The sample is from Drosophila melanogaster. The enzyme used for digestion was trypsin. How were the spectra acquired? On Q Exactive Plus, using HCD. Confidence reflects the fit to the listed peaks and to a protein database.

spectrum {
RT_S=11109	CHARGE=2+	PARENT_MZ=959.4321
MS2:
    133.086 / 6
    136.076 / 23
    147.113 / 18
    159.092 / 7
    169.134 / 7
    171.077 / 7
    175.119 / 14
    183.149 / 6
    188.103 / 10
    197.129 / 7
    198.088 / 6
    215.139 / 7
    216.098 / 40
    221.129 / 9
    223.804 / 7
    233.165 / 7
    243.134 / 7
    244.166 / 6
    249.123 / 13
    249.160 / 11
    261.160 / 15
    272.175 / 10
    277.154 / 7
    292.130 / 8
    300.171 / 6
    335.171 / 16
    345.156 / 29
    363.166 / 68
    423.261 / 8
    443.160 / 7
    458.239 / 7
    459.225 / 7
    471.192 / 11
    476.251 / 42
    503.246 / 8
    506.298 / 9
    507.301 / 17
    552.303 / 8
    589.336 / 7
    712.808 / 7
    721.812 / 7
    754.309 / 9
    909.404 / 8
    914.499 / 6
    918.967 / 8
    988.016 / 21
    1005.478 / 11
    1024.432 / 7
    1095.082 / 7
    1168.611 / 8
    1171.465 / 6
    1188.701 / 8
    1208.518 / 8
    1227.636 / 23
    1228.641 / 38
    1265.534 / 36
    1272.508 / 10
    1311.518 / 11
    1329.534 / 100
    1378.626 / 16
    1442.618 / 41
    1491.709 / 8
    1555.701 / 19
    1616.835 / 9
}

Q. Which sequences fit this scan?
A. NTFLLGTM(ox)DC(nem)EEYIK [99%]

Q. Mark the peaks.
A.
136.076 Imm-Y
147.113 y1
188.103 a2
198.088 b2-H2O
216.098 b2
221.129 int(TF-CO)
233.165 int(FL-CO)
249.123 int(TF)
249.160 int(YI-CO)
261.160 int(FL)
277.154 int(YI)
335.171 a3
345.156 b3-H2O
363.166 b3
423.261 y3
458.239 b4-H2O
459.225 b4-NH3
476.251 b4
552.303 y4
589.336 b5
712.808 y11-H2O++
721.812 y11++
909.404 y6
1024.432 y7
1171.465 y8
1208.518 y9-CH4SO
1265.534 y10-CH4SO
1272.508 y9
1311.518 y10-H2O
1329.534 y10
1378.626 y11-CH4SO
1442.618 y11
1491.709 y12-CH4SO
1555.701 y12

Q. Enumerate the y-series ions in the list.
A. y1, y3, y4, y6, y7, y8, y9, y10, y11 and y12.

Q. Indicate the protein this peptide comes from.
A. LP02352p (Dmel\CG18596, Q9VD22), residues 634 to 648.